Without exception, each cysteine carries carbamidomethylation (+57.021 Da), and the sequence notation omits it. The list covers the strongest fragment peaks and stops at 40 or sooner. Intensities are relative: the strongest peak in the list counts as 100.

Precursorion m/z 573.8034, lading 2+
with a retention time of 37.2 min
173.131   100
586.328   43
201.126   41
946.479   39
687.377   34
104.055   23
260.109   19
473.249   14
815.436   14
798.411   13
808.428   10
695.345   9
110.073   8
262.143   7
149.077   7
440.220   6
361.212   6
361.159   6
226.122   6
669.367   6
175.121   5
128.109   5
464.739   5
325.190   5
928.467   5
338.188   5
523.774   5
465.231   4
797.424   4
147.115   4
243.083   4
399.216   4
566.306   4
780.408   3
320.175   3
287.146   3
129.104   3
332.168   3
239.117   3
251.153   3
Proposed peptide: SIMQTPQVDK
Estimated probability: 99%
Molecular formula: C48H83N13O17S | From protein: Large ribosomal subunit protein uL5 (rplE, A0AAW9KBD3) | Residues: 24-33 | Precursor neutral mass: 1145.592 Da
Matched peaks: 147.115 (y1 +K), 262.143 (y2 +D), 361.212 (y3 +V), 586.328 (y5 +PQ), 687.377 (y6 +T), 815.436 (y7 +Q), 946.479 (y8 +M), 201.126 (b2 +SI), 332.168 (b3 +M), 129.104 (y1-H2O), 669.367 (y6-H2O), 797.424 (y7-H2O), 798.411 (y7-NH3), 399.216 (y7-H2O 2+), 928.467 (y8-H2O), 464.739 (y8-H2O 2+), 465.231 (y8-NH3 2+), 173.131 (a2), 226.122 (internal-PQ), 260.109 (internal-MQ), 325.190 (internal-PQV), 361.159 (internal-MQT), 440.220 (internal-PQVD), 104.055 (imm(M))

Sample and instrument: Sample details: material: bacterial cells; medium: meat simulation medium; time: exponential growth phase. The protein sample was treated with trypsin for digestion. The peptide ions were fragmented by HCD; the mass spectrometer was Q Exactive HF-X.